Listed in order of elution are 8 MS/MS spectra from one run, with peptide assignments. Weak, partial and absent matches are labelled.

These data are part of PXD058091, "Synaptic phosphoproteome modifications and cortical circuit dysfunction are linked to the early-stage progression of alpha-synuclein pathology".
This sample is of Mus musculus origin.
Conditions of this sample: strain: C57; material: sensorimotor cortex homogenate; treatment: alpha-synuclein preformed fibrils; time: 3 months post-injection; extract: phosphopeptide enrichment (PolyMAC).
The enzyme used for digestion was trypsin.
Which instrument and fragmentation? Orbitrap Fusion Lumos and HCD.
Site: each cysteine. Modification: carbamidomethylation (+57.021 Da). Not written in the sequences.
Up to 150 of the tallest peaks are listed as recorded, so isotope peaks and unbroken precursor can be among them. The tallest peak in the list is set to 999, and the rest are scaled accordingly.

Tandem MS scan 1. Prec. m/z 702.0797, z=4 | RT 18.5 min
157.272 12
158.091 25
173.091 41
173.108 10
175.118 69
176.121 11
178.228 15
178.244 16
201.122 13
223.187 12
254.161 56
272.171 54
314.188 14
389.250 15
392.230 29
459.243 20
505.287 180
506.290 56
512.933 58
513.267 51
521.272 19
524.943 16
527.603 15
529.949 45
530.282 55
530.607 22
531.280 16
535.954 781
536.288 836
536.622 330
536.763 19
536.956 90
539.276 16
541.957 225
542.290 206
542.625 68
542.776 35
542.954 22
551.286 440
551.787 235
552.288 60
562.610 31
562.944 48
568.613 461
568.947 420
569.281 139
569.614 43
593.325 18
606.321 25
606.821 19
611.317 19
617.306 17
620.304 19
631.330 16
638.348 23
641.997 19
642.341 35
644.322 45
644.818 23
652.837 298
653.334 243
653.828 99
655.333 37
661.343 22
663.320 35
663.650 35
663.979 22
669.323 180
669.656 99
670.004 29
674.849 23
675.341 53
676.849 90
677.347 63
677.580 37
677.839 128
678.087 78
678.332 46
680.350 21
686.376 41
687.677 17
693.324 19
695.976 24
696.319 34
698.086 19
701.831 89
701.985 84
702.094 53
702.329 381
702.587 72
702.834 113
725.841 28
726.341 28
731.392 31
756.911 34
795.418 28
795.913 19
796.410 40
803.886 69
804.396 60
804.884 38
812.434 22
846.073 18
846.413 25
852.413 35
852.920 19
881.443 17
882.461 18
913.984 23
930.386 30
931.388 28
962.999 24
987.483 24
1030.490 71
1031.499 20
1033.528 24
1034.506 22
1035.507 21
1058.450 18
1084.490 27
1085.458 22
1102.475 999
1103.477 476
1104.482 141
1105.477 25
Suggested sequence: TAAGQEESGRDPRPAT[Phospho]PSGGREETLR
Assignment confidence: high
Competing matches: nothing close
Backbone bonds with an ion: 8 of 25 | From protein: Cystin-1 (Cys1, Q8R4T1) | Position in protein: 40-65
What each peak is: y1-NH3 = 158.091 | b2 = 173.091 | y1 = 175.118 | y1 isotope = 176.121 | int PR = 254.161 | y3 = 389.250 | y8²⁺ = 459.243 | y10-NH3²⁺ = 542.776 | y10²⁺ = 551.286 | y10²⁺ isotope = 551.787 | y10²⁺ 2nd isotope = 552.288 | y15³⁺ = 568.613 | y15³⁺ isotope = 568.947 | y15³⁺ 2nd isotope = 569.281 | y15³⁺ 3rd isotope = 569.614 | y13-H3PO4²⁺ = 676.849 | y13-H3PO4²⁺ isotope = 677.347 | parent-H3PO4⁴⁺ = 677.580 | y13²⁺ = 725.841 | y13²⁺ isotope = 726.341 | y14²⁺ = 803.886 | y15²⁺ = 852.413 | y15²⁺ isotope = 852.920 | y9-NH3 = 987.483 | b11-NH3 = 1085.458 | b11 = 1102.475 | b11 isotope = 1103.477 | b11 2nd isotope = 1104.482 | b11 3rd isotope = 1105.477

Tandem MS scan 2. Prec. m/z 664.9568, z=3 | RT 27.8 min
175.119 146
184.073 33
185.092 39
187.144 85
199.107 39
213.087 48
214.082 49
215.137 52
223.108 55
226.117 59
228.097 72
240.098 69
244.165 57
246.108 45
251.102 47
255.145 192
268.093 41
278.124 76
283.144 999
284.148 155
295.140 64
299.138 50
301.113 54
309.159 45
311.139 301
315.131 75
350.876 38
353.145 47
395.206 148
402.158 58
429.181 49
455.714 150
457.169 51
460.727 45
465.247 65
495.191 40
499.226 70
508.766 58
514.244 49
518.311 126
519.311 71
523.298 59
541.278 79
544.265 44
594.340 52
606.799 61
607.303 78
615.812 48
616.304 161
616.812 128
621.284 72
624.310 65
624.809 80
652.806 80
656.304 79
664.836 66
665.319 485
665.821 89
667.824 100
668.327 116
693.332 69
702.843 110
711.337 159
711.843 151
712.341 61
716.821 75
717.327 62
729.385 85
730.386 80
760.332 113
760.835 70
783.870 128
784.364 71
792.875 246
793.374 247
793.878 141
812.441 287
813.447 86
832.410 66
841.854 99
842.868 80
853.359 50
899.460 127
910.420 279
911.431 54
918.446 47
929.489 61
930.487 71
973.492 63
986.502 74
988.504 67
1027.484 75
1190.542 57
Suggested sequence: FYYSSGSSSPTHAKS[Phospho]AHV
Assignment confidence: very high
Competing matches: nothing close
Backbone bonds with an ion: 6 of 17 | From protein: Claudin-11 (Cldn11, Q60771) | Position in protein: 190-207
What each peak is: int SP = 185.092 | int PT = 199.107 | int YS-CO = 223.108 | int YS = 251.102 | y2 = 255.145 | a2 = 283.144 | a2 isotope = 284.148 | b2 = 311.139 | y4-H3PO4 = 395.206 | y9-H3PO4²⁺ = 465.247 | y10-H3PO4²⁺ = 508.766 | y9²⁺ = 514.244 | y5-H3PO4 = 523.298 | y6-H3PO4 = 594.340 | y5 = 621.284 | y13-H3PO4²⁺ = 624.310 | y13-H3PO4²⁺ isotope = 624.809 | y14-H3PO4²⁺ = 667.824 | y14-H3PO4²⁺ isotope = 668.327 | y15-H3PO4²⁺ = 711.337 | y15-H3PO4²⁺ isotope = 711.843 | y15-H3PO4²⁺ 2nd isotope = 712.341 | y14²⁺ = 716.821 | y14²⁺ isotope = 717.327 | y15²⁺ = 760.332 | y15²⁺ isotope = 760.835 | y16-H3PO4²⁺ = 792.875 | y16-H3PO4²⁺ isotope = 793.374 | y16-H3PO4²⁺ 2nd isotope = 793.878 | y16²⁺ = 841.854 | y9-H3PO4 = 929.489 | y9-H3PO4 isotope = 930.487 | y9 = 1027.484

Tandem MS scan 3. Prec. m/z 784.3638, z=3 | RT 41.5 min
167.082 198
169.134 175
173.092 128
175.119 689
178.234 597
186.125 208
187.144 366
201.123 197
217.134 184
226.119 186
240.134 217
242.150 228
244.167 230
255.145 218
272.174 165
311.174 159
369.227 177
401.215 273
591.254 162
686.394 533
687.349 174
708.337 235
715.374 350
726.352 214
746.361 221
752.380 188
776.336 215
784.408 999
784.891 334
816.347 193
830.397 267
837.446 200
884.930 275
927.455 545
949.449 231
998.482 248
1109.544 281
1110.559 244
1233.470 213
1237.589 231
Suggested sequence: IQQDSGCKVQIS[Phospho]PDSGGLPER
Assignment confidence: high
Competing matches: nothing close
Backbone bonds with an ion: 6 of 20 | From protein: Far upstream element-binding protein 2 (Khsrp, Q3U0V1) | Position in protein: 171-191
What each peak is: y1 = 175.119 | b2 = 242.150 | y3 = 401.215 | y7 = 715.374 | y8 = 830.397 | y17-H3PO4²⁺ = 884.930 | y9 = 927.455 | b9-H2O = 998.482

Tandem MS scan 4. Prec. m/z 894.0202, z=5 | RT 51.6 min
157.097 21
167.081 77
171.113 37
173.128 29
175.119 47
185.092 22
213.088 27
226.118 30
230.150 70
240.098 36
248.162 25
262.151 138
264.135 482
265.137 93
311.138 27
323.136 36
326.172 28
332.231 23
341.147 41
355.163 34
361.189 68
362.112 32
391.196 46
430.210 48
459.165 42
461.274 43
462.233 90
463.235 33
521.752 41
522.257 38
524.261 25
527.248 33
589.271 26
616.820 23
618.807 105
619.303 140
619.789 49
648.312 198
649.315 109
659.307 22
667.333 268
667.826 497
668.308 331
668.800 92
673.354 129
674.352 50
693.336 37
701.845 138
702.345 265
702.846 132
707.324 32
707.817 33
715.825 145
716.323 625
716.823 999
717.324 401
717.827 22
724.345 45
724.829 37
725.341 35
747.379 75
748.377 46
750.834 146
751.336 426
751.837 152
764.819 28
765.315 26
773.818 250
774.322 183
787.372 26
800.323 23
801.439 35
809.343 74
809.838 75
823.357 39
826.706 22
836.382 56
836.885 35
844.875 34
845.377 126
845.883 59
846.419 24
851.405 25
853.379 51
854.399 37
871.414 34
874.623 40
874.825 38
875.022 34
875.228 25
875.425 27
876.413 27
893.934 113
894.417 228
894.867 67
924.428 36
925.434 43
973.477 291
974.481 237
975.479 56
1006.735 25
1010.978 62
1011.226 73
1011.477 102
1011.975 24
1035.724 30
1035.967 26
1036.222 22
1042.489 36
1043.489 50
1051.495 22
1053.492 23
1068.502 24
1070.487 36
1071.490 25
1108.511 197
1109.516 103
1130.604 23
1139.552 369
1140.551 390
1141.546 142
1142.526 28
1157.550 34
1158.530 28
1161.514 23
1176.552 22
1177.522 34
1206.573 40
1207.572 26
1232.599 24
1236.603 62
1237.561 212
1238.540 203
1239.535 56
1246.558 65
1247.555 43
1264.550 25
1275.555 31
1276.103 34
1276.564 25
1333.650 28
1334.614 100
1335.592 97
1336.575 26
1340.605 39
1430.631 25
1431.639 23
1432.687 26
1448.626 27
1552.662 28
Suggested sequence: VTKPDLVHQEAVDKEESYESSGEHESLTMES[Phospho]LKPDEGKK
Assignment confidence: very low
Competing matches: VTKPDLVHQEAVDKEESYESSGEHES[Phospho]LTMESLKPDEGKK [very low]; VTKPDLVHQEAVDKEESY[Phospho]ESSGEHESLTMESLKPDEGKK [very low]; VTKPDLVHQEAVDKEESYESSGEHESLT[Phospho]MESLKPDEGKK [very low]
Too few site-determining ions to place the modification firmly.
What each peak is (top candidate): a2 = 173.128 | b5-H2O²⁺ = 262.151 | y3 = 332.231 | y4 = 461.274 | b5-NH3 = 524.261 | y6 = 673.354 | y6 isotope = 674.352 | y7 = 801.439 | b28³⁺ = 1042.489 | b10-NH3 = 1130.604 | b22-NH3²⁺ = 1206.573 | y32³⁺ = 1238.540

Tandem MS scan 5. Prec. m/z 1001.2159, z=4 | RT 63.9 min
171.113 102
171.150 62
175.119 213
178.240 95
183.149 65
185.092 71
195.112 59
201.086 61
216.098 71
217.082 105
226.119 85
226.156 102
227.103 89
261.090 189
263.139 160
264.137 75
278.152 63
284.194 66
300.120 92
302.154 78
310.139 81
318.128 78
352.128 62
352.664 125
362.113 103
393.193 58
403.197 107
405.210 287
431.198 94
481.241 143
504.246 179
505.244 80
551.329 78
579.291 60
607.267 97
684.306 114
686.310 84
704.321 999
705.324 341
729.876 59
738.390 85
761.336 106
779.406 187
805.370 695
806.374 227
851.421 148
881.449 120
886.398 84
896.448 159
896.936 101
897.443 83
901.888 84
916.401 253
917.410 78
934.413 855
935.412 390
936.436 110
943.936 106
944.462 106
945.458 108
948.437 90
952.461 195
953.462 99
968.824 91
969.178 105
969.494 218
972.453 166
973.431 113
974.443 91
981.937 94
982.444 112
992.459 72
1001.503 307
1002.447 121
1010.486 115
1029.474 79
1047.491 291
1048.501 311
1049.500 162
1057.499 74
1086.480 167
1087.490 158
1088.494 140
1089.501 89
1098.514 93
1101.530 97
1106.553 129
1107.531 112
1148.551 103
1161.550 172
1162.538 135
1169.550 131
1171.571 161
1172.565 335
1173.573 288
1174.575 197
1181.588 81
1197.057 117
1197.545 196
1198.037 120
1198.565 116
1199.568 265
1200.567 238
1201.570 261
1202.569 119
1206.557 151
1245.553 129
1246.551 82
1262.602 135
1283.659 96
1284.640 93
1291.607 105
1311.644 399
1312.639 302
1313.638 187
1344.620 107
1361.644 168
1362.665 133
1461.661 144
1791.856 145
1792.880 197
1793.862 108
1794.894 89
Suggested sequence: GIMEPPNRDTSLPKGDT[Phospho]PPPETITDTNLETPSDTER
Assignment confidence: high
Competing matches: nothing close
Backbone bonds with an ion: 15 of 35 | From protein: Capping protein inhibiting regulator of actin like (Cracdl, E9Q3M9) | Position in protein: 644-679
What each peak is: b2 = 171.113 | y1 = 175.119 | int PS = 185.092 | int PP = 195.112 | int TN = 216.098 | int DT = 217.082 | int PK = 226.156 | int EP = 227.103 | int ME = 261.090 | int PSD = 300.120 | b3 = 302.154 | int TDT = 318.128 | y6²⁺ = 352.664 | y3 = 405.210 | b4 = 431.198 | y5 = 607.267 | y6-H2O = 686.310 | y6 = 704.321 | y6 isotope = 705.324 | y7 = 805.370 | y7 isotope = 806.374 | b17-H3PO4²⁺ = 896.448 | y8-H2O = 916.401 | y8-H2O isotope = 917.410 | y8 = 934.413 | y8 isotope = 935.412 | b17-H2O²⁺ = 936.436 | b9-H2O = 992.459 | b9 = 1010.486 | y9-H2O = 1029.474 | y9 = 1047.491 | y19-NH3²⁺ = 1048.501 | y20-H3PO4²⁺ = 1098.514 | b21-H3PO4²⁺ = 1106.553 | y10 = 1161.550 | b22-H2O²⁺ = 1197.057 | b22-NH3²⁺ = 1197.545 | b22-NH3²⁺ isotope = 1198.037 | b11 = 1198.565 | y11-NH3 = 1245.553 | y11-NH3 isotope = 1246.551 | y11 = 1262.602 | b12 = 1311.644 | b12 isotope = 1312.639 | b12 2nd isotope = 1313.638 | b25-H2O²⁺ = 1361.644 | y13-NH3 = 1461.661 | b17-H3PO4 = 1791.856

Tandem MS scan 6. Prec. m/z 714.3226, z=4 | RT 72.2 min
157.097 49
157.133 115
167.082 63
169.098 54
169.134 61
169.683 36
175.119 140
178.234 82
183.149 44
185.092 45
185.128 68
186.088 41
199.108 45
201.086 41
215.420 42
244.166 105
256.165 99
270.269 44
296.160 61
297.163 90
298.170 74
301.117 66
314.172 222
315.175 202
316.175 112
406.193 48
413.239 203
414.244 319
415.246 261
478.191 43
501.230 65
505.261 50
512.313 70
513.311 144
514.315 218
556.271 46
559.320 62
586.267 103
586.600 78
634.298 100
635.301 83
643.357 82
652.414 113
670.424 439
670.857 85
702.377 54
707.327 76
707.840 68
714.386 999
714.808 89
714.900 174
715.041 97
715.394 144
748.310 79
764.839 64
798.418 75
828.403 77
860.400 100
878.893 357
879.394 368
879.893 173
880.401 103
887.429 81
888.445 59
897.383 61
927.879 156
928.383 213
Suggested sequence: AIAMSLGQDIPMDQRAES[Phospho]PEEVACR
Assignment confidence: high
Competing matches: nothing close
Backbone bonds with an ion: 9 of 24 | From protein: E3 ubiquitin-protein ligase HUWE1 (Huwe1, Q7TMY8) | Position in protein: 1378-1402
What each peak is: a2 = 157.133 | y1 = 175.119 | b2 = 185.128 | b3 = 256.165 | int GQD = 301.117 | y3 = 406.193 | y4 = 505.261 | y5 = 634.298 | y5 isotope = 635.301 | y12-H3PO4²⁺ = 707.327 | y13-H3PO4²⁺ = 764.839 | y7 = 860.400 | y15-H3PO4²⁺ = 878.893 | y15-H3PO4²⁺ isotope = 879.394 | y15-H3PO4²⁺ 2nd isotope = 879.893 | y15-H3PO4²⁺ 3rd isotope = 880.401 | b9 = 887.429 | y15²⁺ = 927.879 | y15²⁺ isotope = 928.383

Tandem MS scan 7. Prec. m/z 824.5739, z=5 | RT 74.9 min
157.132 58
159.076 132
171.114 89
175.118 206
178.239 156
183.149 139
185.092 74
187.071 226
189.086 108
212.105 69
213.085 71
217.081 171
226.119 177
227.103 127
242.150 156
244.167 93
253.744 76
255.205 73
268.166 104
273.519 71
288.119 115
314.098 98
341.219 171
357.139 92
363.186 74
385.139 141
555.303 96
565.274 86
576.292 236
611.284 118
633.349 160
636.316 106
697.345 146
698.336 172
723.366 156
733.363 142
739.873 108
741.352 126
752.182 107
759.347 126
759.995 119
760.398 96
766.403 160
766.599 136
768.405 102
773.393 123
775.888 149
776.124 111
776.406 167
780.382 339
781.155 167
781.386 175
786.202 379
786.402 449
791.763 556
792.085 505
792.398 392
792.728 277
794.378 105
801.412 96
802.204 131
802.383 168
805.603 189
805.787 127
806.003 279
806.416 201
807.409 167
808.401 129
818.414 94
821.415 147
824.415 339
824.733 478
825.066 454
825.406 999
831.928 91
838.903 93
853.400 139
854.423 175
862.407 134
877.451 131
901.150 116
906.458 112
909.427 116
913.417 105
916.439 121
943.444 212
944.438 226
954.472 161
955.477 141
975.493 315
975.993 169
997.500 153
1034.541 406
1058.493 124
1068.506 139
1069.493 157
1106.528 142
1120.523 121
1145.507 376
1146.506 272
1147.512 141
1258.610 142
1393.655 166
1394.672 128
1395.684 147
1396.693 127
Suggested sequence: ADSEASS[Phospho]GPLLDDKASSKNDLQSPTEHISDYGFGGVMGR
Assignment confidence: very low
Competing matches: ADSEAS[Phospho]SGPLLDDKASSKNDLQSPTEHISDYGFGGVMGR [very low]; ADSEASSGPLLDDKASSKNDLQS[Phospho]PTEHISDYGFGGVMGR [very low]; ADSEASSGPLLDDKAS[Phospho]SKNDLQSPTEHISDYGFGGVMGR [very low]
Too few site-determining ions to place the modification firmly.
What each peak is (top candidate): a2 = 159.076 | y1 = 175.118 | b2 = 187.071 | y3 = 363.186 | b4-H2O = 385.139 | y6 = 576.292 | y13²⁺ = 698.336 | y7 = 723.366 | y8 = 780.382 | y8 isotope = 781.386 | y16-NH3²⁺ = 853.400 | y9 = 943.444 | y10 = 1058.493 | b22-H3PO4²⁺ = 1106.528 | y11 = 1145.507 | y11 isotope = 1146.506 | y11 2nd isotope = 1147.512 | y12 = 1258.610

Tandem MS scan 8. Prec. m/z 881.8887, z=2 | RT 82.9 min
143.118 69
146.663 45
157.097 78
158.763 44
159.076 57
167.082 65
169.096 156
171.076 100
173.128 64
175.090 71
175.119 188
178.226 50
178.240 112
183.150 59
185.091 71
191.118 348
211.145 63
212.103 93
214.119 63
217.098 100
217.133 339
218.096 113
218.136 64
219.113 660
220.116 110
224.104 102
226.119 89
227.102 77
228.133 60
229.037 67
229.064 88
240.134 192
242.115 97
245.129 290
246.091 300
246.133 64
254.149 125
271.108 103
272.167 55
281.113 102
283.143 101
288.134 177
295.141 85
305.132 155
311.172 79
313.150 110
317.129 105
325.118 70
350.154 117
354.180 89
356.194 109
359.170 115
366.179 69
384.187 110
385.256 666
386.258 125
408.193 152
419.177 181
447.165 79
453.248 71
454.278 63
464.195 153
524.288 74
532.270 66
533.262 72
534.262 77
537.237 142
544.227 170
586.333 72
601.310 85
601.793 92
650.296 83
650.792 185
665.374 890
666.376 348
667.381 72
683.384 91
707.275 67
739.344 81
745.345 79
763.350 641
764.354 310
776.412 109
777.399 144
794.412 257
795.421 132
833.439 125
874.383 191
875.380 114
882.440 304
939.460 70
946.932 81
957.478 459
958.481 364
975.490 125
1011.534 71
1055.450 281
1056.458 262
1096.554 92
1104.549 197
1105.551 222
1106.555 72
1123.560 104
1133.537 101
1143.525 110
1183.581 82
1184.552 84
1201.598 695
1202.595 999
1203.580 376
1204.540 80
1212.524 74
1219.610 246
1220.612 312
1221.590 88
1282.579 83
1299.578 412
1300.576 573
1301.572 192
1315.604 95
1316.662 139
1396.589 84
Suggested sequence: FAMNPFYEPNS[Phospho]PIR
Assignment confidence: very high
Competing matches: nothing close
Backbone bonds with an ion: 7 of 13
What each peak is: y1 = 175.119 | a2 = 191.118 | b2 = 219.113 | b2 isotope = 220.116 | int AMN = 317.129 | b3 = 350.154 | int NPF = 359.170 | y3 = 385.256 | y3 isotope = 386.258 | int PFY = 408.193 | b4-NH3 = 447.165 | y4-H3PO4 = 454.278 | b4 = 464.195 | int PFYE = 537.237 | b5-NH3 = 544.227 | y10-H3PO4²⁺ = 601.310 | y10²⁺ = 650.296 | y6-H3PO4 = 665.374 | y6-H3PO4 isotope = 666.376 | y6-H3PO4 2nd isotope = 667.381 | y6-H2O = 745.345 | y6 = 763.350 | y6 isotope = 764.354 | y7-H3PO4 = 794.412 | y7-H3PO4 isotope = 795.421 | y7-H2O = 874.383 | y7-H2O isotope = 875.380 | y8-H3PO4 = 957.478 | y8-H3PO4 isotope = 958.481 | y8 = 1055.450 | y8 isotope = 1056.458 | y9-H3PO4 = 1104.549 | y9-H3PO4 isotope = 1105.551 | y9-H3PO4 2nd isotope = 1106.555 | y10-H3PO4 = 1201.598 | y10-H3PO4 isotope = 1202.595 | y10 = 1299.578 | y10 isotope = 1300.576 | y10 2nd isotope = 1301.572 | y11-NH3 = 1396.589